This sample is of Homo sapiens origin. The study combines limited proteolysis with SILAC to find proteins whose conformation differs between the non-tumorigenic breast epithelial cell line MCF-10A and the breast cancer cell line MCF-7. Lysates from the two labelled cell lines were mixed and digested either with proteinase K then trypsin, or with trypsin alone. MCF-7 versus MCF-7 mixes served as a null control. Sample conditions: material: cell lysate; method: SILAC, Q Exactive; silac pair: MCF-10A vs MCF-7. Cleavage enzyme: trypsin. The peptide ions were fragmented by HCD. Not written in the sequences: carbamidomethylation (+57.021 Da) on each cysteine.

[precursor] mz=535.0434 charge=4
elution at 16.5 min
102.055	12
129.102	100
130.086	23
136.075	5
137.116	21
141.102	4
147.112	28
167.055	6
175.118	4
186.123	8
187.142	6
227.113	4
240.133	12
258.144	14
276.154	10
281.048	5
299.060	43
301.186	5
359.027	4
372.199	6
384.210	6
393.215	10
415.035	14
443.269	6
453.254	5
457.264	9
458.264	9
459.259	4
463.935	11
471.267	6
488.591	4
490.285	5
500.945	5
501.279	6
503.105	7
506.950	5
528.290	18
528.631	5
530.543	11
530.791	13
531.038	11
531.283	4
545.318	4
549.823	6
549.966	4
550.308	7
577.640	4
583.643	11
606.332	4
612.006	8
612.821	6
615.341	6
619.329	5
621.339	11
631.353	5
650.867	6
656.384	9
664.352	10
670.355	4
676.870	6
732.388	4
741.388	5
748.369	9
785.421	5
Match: SRQVGKEKGKYKEETIEK
Estimated probability: 99%
Also possible: none
PTMs: none; Mass error: -4.4 ppm; Explained intensity: 67%; Bond coverage: 14 of 17; From protein: Large ribosomal subunit protein uL24 (RPL26, P61254); Position in protein: 125-142; Precursor neutral mass: 2136.144 Da
Identified fragments:
ion	m/z
imm E	102.055
y(1)-H2O	129.102
y(1)-NH3	130.086
imm Y	136.075
y(1)	147.112
int(GK)	186.123
b(2)-NH3	227.113
y(2)-H2O	258.144
y(2)	276.154
b(3)	372.199
b(7)-H2O^2	384.210
b(7)^2	393.215
a(4)	443.269
b(4)-H2O	453.254
b(8)^2	457.264
b(12)^3	463.935
b(4)	471.267
y(4)	490.285
b(13)^3	506.950
b(5)	528.290
p-H2O^4	530.543
p-NH3^4	530.791
p-NH3^4 isotope	531.038
b(10)^2	549.823
b(14)^3	549.966
b(15)^3	583.643
y(10)^2	612.821
y(5)	619.329
b(16)^3	621.339
b(11)^2	631.353
b(6)	656.384
b(17)^3	664.352
y(11)^2	676.870
y(12)-H2O^2	732.388
y(12)^2	741.388
y(6)	748.369
b(7)	785.421